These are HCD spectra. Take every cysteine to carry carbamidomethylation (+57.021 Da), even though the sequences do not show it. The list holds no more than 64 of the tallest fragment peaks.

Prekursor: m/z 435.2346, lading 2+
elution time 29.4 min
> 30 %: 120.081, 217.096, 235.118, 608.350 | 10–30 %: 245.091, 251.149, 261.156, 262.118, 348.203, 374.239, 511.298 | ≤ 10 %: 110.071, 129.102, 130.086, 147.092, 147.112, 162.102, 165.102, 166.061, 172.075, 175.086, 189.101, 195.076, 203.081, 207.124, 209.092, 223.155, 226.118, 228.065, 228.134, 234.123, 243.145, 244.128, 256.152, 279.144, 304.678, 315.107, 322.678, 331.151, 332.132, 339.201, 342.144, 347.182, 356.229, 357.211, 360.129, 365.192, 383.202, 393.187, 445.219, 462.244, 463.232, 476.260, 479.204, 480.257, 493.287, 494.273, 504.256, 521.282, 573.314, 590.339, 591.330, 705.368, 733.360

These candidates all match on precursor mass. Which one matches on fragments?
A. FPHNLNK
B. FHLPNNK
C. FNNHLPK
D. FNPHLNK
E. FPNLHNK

Best fit: D
The b and y ion matches total 3 for A, 2 for B, 4 for C, 8 for D and 4 for E.

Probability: 0.99
Peak identities: immonium F (120.08); internal PH (235.12); y5 (608.35); b2-NH3 (245.09); y3 (374.24); b2 (262.12); y4 (511.30); internal PHL (348.20); internal HL (251.15); y2 (261.16); y1-H2O (129.10); y5^2+ (304.68); internal NPHL (462.24); y1 (147.11); y4^2+ (256.15); a2 (234.12); y1-NH3 (130.09); immonium H (110.07); internal PH-CO (207.12); internal HL-CO (223.16); y4-H2O (493.29); y2-NH3 (244.13); internal HLN (365.19); internal LN (228.13); y3-NH3 (357.21); y4-NH3 (494.27); b3-NH3 (342.14); y6-NH3 (705.37); b4-NH3 (479.20); y3-H2O (356.23); y2-H2O (243.15)